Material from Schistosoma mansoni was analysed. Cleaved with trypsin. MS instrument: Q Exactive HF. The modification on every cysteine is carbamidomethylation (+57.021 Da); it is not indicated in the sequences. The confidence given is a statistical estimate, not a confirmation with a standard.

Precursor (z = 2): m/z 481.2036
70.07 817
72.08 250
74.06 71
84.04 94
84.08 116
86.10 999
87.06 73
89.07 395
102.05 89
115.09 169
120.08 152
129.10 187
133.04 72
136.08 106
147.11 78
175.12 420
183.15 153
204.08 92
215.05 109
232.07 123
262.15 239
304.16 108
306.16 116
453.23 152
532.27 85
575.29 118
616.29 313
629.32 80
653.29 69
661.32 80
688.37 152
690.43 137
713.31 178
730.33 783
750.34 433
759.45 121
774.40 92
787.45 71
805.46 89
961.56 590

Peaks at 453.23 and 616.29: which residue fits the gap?
Subtraction gives 163.06, which matches the residue mass of tyrosine (Y) (163.06).

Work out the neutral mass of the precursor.
A neutral mass of 960.393 Da follows from (m/z − 1.00728) × 2.

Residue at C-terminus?
The residue is arginine (R).

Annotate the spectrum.
- imm(N), 87.06
- imm(F), 120.08
- imm(C(cam)), 133.04
- imm(Y), 136.08
- y1, 175.12
- a2, 204.08
- b2, 232.07
- y2, 306.16
- y3, 453.23
- y4, 616.29
- y5-NH3, 713.31
- y5, 730.33

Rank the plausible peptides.
ACNYFMR
Reliability: 0.99
Likely also present: RDGVFLVR, 2+, precursor 481.28. Ions: b5 575.29, b6 688.37, y6 690.43, b7 787.45, y7 805.46